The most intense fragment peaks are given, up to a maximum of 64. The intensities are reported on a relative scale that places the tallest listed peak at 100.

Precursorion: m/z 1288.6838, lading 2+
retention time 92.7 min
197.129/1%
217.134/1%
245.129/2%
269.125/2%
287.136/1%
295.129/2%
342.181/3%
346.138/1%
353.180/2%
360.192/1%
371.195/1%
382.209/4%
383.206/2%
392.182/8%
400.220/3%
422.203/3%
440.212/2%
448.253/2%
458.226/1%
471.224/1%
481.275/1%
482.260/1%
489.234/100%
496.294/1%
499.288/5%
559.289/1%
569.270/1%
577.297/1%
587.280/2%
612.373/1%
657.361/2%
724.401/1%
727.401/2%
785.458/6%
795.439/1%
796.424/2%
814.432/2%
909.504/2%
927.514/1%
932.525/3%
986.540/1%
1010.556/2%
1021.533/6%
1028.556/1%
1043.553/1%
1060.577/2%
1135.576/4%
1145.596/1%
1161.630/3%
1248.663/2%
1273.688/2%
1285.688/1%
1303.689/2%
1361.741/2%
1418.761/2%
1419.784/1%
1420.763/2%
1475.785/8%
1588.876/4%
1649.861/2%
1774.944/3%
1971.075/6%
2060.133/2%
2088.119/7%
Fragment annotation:
* 295.13 = y2 +FE
* 392.18 = y3 +P
* 489.23 = y4 +P
* 1145.60 = y10
* 1273.69 = y11 +K
* 1420.76 = y12 +F
* 1649.86 = y14 +TQ
* 287.14 = b3 +NAT
* 400.22 = b4 +L
* 499.29 = b5 +V
* 612.37 = b6 +L
* 727.40 = b7 +D
* 814.43 = b8 +S
* 927.51 = b9 +L
* 1028.56 = b10 +T
* 1303.69 = b12 +QF
* 2088.12 = b19
* 471.22 = y4-H2O
* 269.13 = b3-H2O
* 382.21 = b4-H2O
* 481.28 = b5-H2O
* 482.26 = b5-NH3
* 796.42 = b8-H2O
* 909.50 = b9-H2O
* 1010.56 = b10-H2O
* 1285.69 = b12-H2O
* 217.13 = internal-PF-CO
* 245.13 = internal-PF
* 342.18 = internal-PPF
* 657.36 = internal-PELFGL
Suggested sequence: NATLVLDSLTQFKPELFGLPPFE, probability 99%
Modifications: none; Share of listed intensity explained: 67%; Protein match: pseudouridine 5'-phosphatase (PSYICH_LOCUS13887, A0A9P0D6K5); Protein's organism: Psylliodes chrysocephalus; Observed mass: 2575.353 Da; Stretches of unproven order: N1-T3, P14-L19, F22-E23

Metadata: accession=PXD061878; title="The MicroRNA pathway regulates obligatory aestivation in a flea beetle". Sample source (organism): Psylliodes chrysocephalus. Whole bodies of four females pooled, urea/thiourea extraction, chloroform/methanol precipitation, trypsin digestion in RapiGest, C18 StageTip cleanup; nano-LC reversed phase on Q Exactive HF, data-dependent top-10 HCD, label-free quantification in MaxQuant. Recorded for this sample: material: whole body, adult females (pool of 4). Peptides were generated by digestion with trypsin. Spectra were acquired by HCD fragmentation.